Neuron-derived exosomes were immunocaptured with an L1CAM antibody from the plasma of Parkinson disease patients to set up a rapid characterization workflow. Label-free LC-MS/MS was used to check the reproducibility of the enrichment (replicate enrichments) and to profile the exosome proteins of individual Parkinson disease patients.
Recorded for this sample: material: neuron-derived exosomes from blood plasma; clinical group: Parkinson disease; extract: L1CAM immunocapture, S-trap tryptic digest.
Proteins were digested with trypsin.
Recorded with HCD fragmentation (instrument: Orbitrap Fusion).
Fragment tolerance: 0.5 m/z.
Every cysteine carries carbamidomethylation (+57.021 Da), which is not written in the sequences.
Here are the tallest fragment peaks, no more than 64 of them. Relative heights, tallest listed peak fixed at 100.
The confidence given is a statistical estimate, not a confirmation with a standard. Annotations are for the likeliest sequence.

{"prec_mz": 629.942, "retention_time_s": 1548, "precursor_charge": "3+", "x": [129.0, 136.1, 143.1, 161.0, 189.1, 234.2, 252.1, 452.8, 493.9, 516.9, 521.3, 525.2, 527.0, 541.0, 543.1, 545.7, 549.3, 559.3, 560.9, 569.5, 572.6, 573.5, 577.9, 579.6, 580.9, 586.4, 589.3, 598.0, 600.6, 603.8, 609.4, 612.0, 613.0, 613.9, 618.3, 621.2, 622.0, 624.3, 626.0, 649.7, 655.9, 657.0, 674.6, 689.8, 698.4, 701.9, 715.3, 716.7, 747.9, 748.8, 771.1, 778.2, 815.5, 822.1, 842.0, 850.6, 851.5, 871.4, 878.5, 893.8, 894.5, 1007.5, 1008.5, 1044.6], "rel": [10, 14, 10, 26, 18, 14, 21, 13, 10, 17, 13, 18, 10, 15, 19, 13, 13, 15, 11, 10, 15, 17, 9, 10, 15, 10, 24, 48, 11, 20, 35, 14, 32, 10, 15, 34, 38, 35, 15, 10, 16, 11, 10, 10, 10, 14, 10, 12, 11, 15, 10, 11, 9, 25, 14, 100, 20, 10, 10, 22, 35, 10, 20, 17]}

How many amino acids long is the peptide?
It has 19 residues.

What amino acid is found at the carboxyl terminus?
K = lysine.

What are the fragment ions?
129.0: y1-H2O | 136.1: Y immonium | 161.0: a2 | 189.1: b2 | 234.2: y2 | 622.0: b13-H2O^2 | 624.3: parent-H2O^3 | 655.9: y13^2 | 674.6: b14^2 | 715.3: b7 | 822.1: y16^2 | 850.6: y17^2 | 871.4: b18^2 | 893.8: y18^2 | 1044.6: y11

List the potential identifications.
{"TSGFGQHESGSGQSSGYSK": "firm, 99%"}

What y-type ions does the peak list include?
y2, y11, y13, y16, y17 and y18.

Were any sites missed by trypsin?
The peptide contains none.